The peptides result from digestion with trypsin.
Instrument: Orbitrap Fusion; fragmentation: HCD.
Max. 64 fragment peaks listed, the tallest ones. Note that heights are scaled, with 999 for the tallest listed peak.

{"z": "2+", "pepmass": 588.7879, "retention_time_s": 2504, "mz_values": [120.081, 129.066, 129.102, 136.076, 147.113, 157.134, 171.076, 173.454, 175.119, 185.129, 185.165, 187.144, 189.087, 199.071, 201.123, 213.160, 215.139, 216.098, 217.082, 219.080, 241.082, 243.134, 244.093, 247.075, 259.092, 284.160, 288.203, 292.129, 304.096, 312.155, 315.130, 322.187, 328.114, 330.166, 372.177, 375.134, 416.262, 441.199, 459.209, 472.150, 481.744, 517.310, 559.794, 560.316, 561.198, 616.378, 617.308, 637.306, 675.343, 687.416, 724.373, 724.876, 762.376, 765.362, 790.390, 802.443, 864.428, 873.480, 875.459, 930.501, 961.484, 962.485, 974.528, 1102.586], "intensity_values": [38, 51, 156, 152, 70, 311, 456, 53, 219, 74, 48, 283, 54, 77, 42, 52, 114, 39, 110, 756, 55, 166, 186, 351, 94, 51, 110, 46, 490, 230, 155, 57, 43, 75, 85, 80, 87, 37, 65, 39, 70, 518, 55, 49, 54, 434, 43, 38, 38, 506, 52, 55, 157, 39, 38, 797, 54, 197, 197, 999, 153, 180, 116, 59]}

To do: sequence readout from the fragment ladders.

Precursor at m/z 588.7879 and 2+, hence neutral mass 1175.561 Da.

y series from the C-terminal end, starting value H2O + H+ (19.018):
y1 175.119: +156.101 = R
y2 288.203: +113.084 = L/I
y3 416.262: +128.059 = Q
y4 517.310: +101.048 = T
y5 616.378: +99.068 = V
y6 687.416: +71.038 = A
y7 802.443: +115.027 = D
y8 873.480: +71.037 = A
y9 930.501: +57.021 = G
The gap from the last y ion to the whole peptide (MH+) is 246.07, which corresponds to maybe D + M; order not shown

With a proton (1.007) as the starting point, the b ladder from the N-terminus reads:
b2 247.075: +246.068 = maybe D + M; order not shown
b3 304.096: +57.021 = G
b4 375.134: +71.038 = A
b 561.198: +186.064 = maybe W, or A + D, or E + G; order not shown

Combined: [gap 246.068]GADAVTQLR. These steps give only the mass of each gap. L = Leu or Ile.

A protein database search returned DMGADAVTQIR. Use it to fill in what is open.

246.068 Da is DM, whose residues add up to 246.067.
Whole peptide: calculated 1175.560 Da, measured 1175.561.

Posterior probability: 99%
What each peak is:
129.066,int. GA
175.119,y1+
201.123,int. VT
219.080,a2+
244.093,int. GAD
247.075,b2+
288.203,y2+
304.096,b3+
315.130,int. GADA
375.134,b4+
416.262,y3+
472.150,b5-H2O+
517.310,y4+
561.198,b6+
616.378,y5+
687.416,y6+
802.443,y7+
873.480,y8+
930.501,y9+
Probably mixed in: AINEAYQVLSDEQKR [z=3] - b2+ 185.129, y4+ 560.316, y5+ 675.343, y6+ 762.376, y7+ 875.459, y8+ 974.528, y9+ 1102.586